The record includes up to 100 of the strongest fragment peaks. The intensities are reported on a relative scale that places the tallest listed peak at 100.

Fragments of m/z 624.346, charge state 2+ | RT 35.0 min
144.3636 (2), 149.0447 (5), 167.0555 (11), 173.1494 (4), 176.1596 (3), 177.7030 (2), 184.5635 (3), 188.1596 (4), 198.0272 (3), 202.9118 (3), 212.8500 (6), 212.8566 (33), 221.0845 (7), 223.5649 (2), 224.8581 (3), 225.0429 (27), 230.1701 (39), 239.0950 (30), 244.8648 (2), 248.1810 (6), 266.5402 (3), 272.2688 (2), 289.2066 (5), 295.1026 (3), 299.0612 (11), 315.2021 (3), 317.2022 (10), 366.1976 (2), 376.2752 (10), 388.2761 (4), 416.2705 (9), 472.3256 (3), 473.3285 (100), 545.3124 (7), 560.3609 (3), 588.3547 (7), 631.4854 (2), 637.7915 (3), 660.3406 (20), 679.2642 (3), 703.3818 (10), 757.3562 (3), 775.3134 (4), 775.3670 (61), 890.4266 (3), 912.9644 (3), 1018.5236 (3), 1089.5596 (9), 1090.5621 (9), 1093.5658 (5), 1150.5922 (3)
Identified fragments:
mz,ion
376.28,y1
473.33,y2
588.35,y3
703.38,y4
317.20,b1
416.27,b2
545.31,b3
660.34,b4
775.37,b5
757.36,b5-H2O
289.21,a1
388.28,a2
230.17,whole tag
First choice: [TMT6plex]-SVEDDPK[TMT6plex] (0.99)
Modified residues: a TMT 6/10/11-plex tag on the N-terminus and a TMT 6/10/11-plex tag on K7 | Elemental formula: C48[13C]8H92N10[15N]2O19 | Explained intensity: 55% | Protein: Nebulin (NEB, F6U1P4) | Organism: Equus caballus | Precursor neutral mass: 1246.677 Da

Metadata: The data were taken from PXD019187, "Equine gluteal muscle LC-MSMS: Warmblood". Species sampled: Equus caballus. Recorded for this sample: strain: Warmblood; material: gluteus medius muscle; mixed groups: myofibrillar myopathy and control horses in one TMT10 set; extract: RIPA buffer protein extract, tryptic peptides. Proteolytic enzyme: trypsin. Spectrometer: Q Exactive HF.